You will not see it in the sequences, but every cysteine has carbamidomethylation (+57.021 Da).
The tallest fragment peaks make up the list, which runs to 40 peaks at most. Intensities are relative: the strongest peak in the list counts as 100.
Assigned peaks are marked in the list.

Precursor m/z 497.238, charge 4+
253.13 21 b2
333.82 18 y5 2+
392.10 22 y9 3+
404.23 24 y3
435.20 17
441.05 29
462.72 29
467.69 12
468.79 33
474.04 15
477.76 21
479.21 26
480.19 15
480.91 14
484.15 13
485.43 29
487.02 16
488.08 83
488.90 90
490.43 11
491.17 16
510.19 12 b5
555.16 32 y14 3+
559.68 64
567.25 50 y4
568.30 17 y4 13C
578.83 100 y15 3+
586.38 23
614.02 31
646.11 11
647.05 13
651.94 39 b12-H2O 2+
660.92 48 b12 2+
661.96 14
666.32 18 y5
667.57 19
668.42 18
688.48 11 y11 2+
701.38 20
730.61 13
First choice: DHAGETSDKIEHVYQTR
Certainty: near certain
Other contenders: none in contention
PTMs: none
Calculated monoisotopic mass: 1984.9239 Da
Share of listed intensity explained: 37%
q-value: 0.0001

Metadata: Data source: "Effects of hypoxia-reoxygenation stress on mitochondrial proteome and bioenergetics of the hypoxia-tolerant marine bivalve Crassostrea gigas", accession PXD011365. The sample originates from Magallana gigas. Sample conditions: material: gill mitochondria; extract: phosphoprotein-enriched mitochondrial proteins. Digestion enzyme: trypsin. Fragment m/z values are accurate only to about 0.5.